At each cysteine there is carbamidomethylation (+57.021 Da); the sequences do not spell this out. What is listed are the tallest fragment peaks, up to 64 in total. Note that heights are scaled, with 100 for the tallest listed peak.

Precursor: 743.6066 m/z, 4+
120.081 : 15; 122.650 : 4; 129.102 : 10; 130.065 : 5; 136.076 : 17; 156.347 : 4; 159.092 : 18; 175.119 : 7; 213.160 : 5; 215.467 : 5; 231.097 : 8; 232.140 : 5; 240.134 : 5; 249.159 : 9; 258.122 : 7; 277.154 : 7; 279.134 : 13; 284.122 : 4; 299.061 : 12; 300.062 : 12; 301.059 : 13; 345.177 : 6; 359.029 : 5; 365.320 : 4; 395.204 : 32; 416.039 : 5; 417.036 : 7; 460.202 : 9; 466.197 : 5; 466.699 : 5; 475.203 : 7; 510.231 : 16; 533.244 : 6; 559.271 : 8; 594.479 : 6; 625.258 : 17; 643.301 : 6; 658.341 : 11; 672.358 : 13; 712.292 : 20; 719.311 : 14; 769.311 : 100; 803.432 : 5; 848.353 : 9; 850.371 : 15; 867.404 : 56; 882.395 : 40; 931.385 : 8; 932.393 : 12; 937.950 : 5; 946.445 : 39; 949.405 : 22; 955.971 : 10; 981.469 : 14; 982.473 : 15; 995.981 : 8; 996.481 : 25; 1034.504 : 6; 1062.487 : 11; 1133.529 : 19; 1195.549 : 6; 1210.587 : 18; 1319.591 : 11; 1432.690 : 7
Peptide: FNRDADETIAWISEKDVVLGSDDYGR [0.99]
Mods: none
Molecular formula: C129H195N35O46
Calculated monoisotopic mass: 2970.3995 Da
Error: -0.8 ppm
Matched intensity: 62%
Bonds covered: 19 of 25
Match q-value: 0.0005
Peak assignments: 769.311 -> y7, 882.395 -> y8, 946.445 -> b16^2, 395.204 -> y3, 949.405 -> b8, 712.292 -> y6, 1133.529 -> b10, 159.092 -> immonium W, 625.258 -> y5, 136.076 -> immonium Y, 510.231 -> y4, 120.081 -> immonium F, 982.473 -> y9 M+1, 719.311 -> b6, 981.469 -> y9, 1319.591 -> b11, 1062.487 -> b9, 460.202 -> SEKD internal, 848.353 -> b7, 231.097 -> ET internal, 931.385 -> b8-18, 995.981 -> b17^2, 175.119 -> y1, 475.203 -> b8^2, 1432.690 -> b12, 258.122 -> b4-18^2, 1195.549 -> y11, 345.177 -> SEK internal, 533.244 -> b4, 213.160 -> VL internal, 466.699 -> b8-18^2 M+1, 232.140 -> y2, 466.197 -> b8-18^2

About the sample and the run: Digested with trypsin. Run on Orbitrap Fusion.